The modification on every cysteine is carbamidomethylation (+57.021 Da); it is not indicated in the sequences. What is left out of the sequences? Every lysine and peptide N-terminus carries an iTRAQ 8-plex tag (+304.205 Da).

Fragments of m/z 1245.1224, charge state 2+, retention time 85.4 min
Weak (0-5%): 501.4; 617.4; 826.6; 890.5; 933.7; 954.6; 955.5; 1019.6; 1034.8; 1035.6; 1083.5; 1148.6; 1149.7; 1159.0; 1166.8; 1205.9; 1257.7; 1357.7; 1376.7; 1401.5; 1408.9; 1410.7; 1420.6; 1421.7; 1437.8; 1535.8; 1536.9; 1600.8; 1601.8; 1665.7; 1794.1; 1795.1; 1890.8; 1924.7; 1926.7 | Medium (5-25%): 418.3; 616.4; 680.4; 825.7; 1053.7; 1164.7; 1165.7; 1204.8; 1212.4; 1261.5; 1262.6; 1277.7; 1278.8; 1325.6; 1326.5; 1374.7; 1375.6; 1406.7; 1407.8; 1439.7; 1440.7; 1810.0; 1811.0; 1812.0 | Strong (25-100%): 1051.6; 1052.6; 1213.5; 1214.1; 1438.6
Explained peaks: 954.6 [y7]; 1051.6 [y8 +P]; 1164.7 [y9 +I]; 1277.7 [y10 +L]; 1406.7 [y11 +E]; 1810.0 [y14 +NCE]; 680.4 [b3 +IM(ox)D]; 1083.5 [b6 +NCE]; 1212.4 [b7 +E]; 1325.6 [b8 +L]; 1438.6 [b9 +I]; 1420.6 [b9-H2O]; 1421.7 [b9-NH3]; 1410.7 [a9]; 955.5 [y7 iso1]; 1052.6 [y8 iso1]; 1165.7 [y9 iso1]; 1278.8 [y10 iso1]; 1326.5 [b8 iso1]; 1407.8 [y11 iso1]; 1439.7 [b9 iso1]
Assignment: IM(ox)DNCEELIPEYLNFIR - almost certain
Mods: oxidation on M2
Chemical formula: C103[13C]7H173N26[15N]O34S2
Error: +0.7 ppm
Explained intensity: 48%
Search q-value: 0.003
Measured neutral mass: 2488.230 Da

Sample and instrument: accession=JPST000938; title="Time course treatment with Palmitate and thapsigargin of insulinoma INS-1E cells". Organism: Rattus rattus. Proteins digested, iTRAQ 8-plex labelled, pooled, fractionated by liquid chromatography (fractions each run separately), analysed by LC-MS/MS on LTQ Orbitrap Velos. Conditions of this sample: material: INS-1E insulinoma cells; strain: INS-1E. The digest was prepared with trypsin. The instrument was LTQ Orbitrap Velos, and the fragmentation method was CID. Fragment masses are of low resolution, good to about 0.5 m/z.